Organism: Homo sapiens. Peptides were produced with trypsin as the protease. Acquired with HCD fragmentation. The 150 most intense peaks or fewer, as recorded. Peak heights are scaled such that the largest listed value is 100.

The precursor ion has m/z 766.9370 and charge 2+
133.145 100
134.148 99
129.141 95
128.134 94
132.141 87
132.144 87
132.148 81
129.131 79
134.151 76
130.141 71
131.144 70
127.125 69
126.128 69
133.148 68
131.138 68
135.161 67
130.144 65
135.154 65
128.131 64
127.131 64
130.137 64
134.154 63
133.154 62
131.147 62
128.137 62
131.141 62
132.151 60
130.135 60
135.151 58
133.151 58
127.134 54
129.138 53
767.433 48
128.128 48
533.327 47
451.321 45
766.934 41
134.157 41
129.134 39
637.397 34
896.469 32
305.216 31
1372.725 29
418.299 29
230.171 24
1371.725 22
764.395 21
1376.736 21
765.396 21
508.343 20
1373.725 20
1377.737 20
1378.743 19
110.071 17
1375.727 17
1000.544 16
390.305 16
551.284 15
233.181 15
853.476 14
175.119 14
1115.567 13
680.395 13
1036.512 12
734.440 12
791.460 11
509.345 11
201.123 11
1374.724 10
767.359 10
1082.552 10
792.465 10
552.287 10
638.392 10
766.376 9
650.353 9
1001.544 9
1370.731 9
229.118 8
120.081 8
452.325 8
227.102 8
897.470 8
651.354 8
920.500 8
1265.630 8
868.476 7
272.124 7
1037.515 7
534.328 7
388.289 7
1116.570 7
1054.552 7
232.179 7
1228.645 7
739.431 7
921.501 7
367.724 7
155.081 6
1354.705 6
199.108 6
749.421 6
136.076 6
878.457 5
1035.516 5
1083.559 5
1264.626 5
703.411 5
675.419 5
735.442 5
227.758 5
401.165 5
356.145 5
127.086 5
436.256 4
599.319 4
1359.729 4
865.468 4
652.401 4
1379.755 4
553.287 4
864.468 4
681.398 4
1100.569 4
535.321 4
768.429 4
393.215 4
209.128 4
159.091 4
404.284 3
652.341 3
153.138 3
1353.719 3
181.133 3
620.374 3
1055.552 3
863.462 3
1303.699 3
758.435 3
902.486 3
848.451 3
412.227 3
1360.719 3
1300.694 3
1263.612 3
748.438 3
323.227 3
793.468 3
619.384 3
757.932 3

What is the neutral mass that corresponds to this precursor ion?
1531.859 Da, found by subtracting 1.00728 from the m/z and multiplying the difference by 2.

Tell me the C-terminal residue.
Residue: lysine (K).

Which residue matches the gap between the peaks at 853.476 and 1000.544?
The residue matching the gap of 147.068 is phenylalanine (F), residue mass 147.068.

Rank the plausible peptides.
(+304.21)-IDFSEWK(+304.21) 0.90

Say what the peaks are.
133.145 -> tag reporter | 134.148 -> tag reporter | 129.141 -> tag reporter | 128.134 -> tag reporter | 132.141 -> tag reporter | 132.144 -> tag reporter | 132.148 -> tag reporter | 129.131 -> tag reporter | 134.151 -> tag reporter | 130.141 -> tag reporter | 131.144 -> tag reporter | 127.125 -> tag reporter | 126.128 -> tag reporter | 133.148 -> tag reporter | 131.138 -> tag reporter | 135.161 -> tag reporter | 130.144 -> tag reporter | 135.154 -> tag reporter | 128.131 -> tag reporter | 127.131 -> tag reporter | 130.137 -> tag reporter | 134.154 -> tag reporter | 133.154 -> tag reporter | 131.147 -> tag reporter | 128.137 -> tag reporter | 131.141 -> tag reporter | 132.151 -> tag reporter | 130.135 -> tag reporter | 135.151 -> tag reporter | 133.151 -> tag reporter | 127.134 -> tag reporter | 129.138 -> tag reporter | 767.433 -> parent++ M+1 | 128.128 -> tag reporter | 533.327 -> b2 | 451.321 -> y1 | 766.934 -> parent++ | 134.157 -> tag reporter | 129.134 -> tag reporter | 637.397 -> y2 | 896.469 -> b5 | 305.216 -> intact tag | 418.299 -> b1 | 1000.544 -> y5 | 390.305 -> a1 | 853.476 -> y4 | 1115.567 -> y6 | 680.395 -> b3 | 1082.552 -> b6 | 1001.544 -> y5 M+1 | 120.081 -> immonium F | 452.325 -> y1 M+1 | 897.470 -> b5 M+1 | 868.476 -> a5 | 534.328 -> b2 M+1 | 1116.570 -> y6 M+1 | 1054.552 -> a6 | 749.421 -> b4-H2O | 878.457 -> b5-H2O | 1083.559 -> b6 M+1 | 652.401 -> a3 | 681.398 -> b3 M+1 | 159.091 -> immonium W | 620.374 -> y2-NH3 | 1055.552 -> a6 M+1 | 758.435 -> parent-H2O++ M+1 | 748.438 -> y3-H2O | 757.932 -> parent-H2O++
Likely co-fragmented peptide: (+304.21)-MDVNVGDIDIEGPEGK(+304.21), charge 3, m/z 766.07; its peaks: 508.343 -> y2 | 551.284 -> b2 | 650.353 -> b3 | 734.440 -> y4 | 764.395 -> b4 | 791.460 -> y5 | 863.462 -> b5 | 920.500 -> y6 | 1035.516 -> b7